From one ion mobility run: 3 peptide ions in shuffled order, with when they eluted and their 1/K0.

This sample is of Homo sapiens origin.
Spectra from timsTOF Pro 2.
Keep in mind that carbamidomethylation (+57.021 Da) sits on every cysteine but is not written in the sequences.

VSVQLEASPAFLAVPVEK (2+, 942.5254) RT 39.2 min; 1/K0 = 1.251
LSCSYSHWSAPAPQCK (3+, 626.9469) RT 22.1 min; 1/K0 = 0.942
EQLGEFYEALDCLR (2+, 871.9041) RT 41.0 min; 1/K0 = 1.197